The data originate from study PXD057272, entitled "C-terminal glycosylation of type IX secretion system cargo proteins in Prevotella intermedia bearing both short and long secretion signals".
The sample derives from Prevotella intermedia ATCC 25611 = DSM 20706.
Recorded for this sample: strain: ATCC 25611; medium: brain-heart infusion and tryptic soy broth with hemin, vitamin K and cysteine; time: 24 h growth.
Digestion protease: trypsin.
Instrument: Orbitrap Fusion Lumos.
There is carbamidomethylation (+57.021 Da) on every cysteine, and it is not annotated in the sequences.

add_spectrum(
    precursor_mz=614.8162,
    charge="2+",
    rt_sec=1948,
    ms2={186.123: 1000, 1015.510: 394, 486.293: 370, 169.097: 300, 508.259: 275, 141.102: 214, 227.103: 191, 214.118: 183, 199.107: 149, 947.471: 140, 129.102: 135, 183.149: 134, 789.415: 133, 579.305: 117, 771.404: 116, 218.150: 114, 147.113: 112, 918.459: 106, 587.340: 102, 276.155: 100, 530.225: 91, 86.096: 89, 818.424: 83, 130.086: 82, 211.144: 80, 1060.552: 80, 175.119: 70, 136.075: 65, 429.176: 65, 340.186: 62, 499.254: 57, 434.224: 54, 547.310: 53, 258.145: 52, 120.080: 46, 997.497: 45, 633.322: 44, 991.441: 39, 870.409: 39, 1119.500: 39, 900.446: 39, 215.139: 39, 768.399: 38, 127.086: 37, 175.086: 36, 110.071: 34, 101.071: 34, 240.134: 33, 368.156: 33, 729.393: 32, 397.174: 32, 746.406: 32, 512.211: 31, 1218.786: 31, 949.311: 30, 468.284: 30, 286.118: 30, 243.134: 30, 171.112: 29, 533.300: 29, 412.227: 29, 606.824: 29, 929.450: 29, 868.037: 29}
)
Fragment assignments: y1+ at 147.113, y2+ at 276.155, y4+ at 486.293, y5+ at 587.340, y6+ at 789.415, y7+ at 918.459, y8+ at 1015.510, y8++ at 508.259, b2+ at 214.118, y1-H2O+ at 129.102, y1-NH3+ at 130.086, y2-H2O+ at 258.145, y4-H2O+ at 468.284, y6-H2O+ at 771.404, y7-H2O+ at 900.446, y8-H2O+ at 997.497, y8-H2O++ at 499.254, a2+ at 186.123, internal TP-CO at 171.112, internal PI-CO at 183.149, internal TP at 199.107, internal PI at 211.144, internal IE-CO at 215.139, internal PE at 227.103, internal IE at 243.134, internal PIE at 340.186, internal PEW[Oxidation] at 429.176, internal PEW[Oxidation]T at 530.225, Imm-L/I at 86.096
Peptide matches: {"NVPEW[Oxidation]TPIEK": "90%"}
Modifications: oxidation on W5
Elemental formula: C56H85N13O18
Monoisotopic mass: 1227.6136 Da
Precursor error: +3.5 ppm
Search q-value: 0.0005
Order not shown by the fragments: N1-V2, P7-I8